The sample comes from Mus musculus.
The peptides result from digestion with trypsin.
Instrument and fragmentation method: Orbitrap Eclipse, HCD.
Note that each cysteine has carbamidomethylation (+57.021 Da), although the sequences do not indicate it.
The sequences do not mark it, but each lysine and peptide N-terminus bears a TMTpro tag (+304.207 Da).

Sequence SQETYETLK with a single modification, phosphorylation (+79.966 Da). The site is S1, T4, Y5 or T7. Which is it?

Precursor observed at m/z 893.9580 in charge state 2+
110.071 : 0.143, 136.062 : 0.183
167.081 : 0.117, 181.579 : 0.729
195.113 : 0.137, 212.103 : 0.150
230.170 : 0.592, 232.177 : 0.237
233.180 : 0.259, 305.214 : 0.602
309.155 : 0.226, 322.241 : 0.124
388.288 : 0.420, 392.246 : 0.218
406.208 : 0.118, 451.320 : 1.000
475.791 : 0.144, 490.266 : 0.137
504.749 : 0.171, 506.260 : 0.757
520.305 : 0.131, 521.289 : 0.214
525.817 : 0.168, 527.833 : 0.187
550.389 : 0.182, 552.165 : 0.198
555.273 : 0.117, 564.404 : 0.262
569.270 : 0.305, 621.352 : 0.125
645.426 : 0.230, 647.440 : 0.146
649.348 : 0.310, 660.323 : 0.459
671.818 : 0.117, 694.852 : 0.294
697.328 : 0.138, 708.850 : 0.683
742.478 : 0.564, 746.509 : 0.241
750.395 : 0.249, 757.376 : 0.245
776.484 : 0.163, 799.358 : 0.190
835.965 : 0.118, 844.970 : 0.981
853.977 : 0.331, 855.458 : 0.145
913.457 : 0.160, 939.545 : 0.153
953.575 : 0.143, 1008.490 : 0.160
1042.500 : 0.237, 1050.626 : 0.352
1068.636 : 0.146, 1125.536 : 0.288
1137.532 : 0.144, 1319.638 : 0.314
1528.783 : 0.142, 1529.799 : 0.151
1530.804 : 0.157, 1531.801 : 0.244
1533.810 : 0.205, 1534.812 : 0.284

b5 at 913.457 and b6 at 1042.500 can be matched with the modification on T7, but not with it on Y5. The observation of b4 at 750.395, b5 at 913.457 and b6 at 1042.500 is consistent with T7 and inconsistent with T4. b1 at 392.246, b4 at 750.395 and b6 at 1042.500 will fit T7 but will not fit S1. The modification is placed on T7, which gives SQETYET[+79.9663]LK.

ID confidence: firm, 99%
Fragment annotation:
451.32  y1
564.40  y2
392.25  b1
520.31  b2
649.35  b3
750.40  b4
913.46  b5
1042.50  b6
647.44  y3-98
776.48  y4-98
939.55  y5-98
1125.54  b7-98
621.35  a3
844.97  parent-98^2+
305.21  intact tag